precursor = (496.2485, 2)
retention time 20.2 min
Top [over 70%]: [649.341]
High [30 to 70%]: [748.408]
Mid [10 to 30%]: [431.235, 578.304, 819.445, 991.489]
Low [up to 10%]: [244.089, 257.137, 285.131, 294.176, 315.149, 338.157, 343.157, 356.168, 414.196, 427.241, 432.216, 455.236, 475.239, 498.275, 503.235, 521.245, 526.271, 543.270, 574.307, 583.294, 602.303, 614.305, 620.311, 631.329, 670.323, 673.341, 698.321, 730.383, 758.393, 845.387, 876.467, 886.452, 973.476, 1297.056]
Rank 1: DGAVAFHFK [confident]
Molecular formula: C47H66N12O12
Precursor error: -9.9 ppm
Bond coverage: 8 of 8
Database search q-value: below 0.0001
Protein's organism: Periconia digitata
Neutral mass: 990.482 Da
Order not shown by the fragments: none
Peak identities: 244.089 = b3, 257.137 = internal FH-28, 285.131 = internal FH, 294.176 = y2, 343.157 = b4, 356.168 = internal AFH, 414.196 = b5, 431.235 = y3, 455.236 = internal VAFH, 503.235 = internal AFHF, 578.304 = y4, 649.341 = y5, 670.323 = a7, 698.321 = b7, 748.408 = y6, 819.445 = y7, 845.387 = b8, 876.467 = y8, 991.489 = precursor

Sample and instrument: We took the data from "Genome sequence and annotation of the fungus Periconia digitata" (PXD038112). The material is from Periconia digitata. The sample: strain: Y3 (CNCM I-4278); material: mycelium. The enzyme used for digestion was trypsin. What were the spectra measured on? timsTOF Pro.